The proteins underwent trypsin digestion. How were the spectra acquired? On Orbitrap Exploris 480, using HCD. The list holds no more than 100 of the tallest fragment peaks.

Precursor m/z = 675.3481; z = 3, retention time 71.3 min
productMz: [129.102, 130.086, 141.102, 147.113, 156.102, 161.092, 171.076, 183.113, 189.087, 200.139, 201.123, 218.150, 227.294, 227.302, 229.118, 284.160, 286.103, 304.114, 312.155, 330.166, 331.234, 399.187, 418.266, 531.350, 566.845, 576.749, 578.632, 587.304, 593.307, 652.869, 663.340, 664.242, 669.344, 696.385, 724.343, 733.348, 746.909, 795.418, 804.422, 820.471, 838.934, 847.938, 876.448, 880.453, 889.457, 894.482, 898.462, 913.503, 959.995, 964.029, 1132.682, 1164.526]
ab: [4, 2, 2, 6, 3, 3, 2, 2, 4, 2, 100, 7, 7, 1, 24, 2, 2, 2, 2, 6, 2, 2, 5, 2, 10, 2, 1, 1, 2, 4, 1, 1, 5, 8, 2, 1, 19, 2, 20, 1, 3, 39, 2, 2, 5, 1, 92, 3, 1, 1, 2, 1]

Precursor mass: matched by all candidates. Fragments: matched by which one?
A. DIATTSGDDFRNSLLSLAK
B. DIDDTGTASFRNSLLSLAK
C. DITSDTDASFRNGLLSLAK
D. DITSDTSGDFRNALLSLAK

DITSDTSGDFRNALLSLAK, choice D.

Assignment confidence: near certain
Interpreted peaks: 147.113 (y1+), 218.150 (y2+), 331.234 (y3+), 418.266 (y4+), 531.350 (y5+), 1132.682 (y10+), 566.845 (y10++), 652.869 (y12++), 696.385 (y13++), 746.909 (y14++), 804.422 (y15++), 847.938 (y16++), 898.462 (y17++), 229.118 (b2+), 330.166 (b3+), 129.102 (y1-H2O+), 130.086 (y1-NH3+), 200.139 (y2-H2O+), 795.418 (y15-H2O++), 838.934 (y16-H2O++), 889.457 (y17-H2O++), 312.155 (b3-H2O+), 399.187 (b4-H2O+), 201.123 (a2+), 669.344 (precursor-H2O+++), 161.092 (internal-TS-CO), 171.076 (internal-TS-H2O), 189.087 (internal-TS), 286.103 (internal-TSD-H2O), 304.114 (internal-TSD)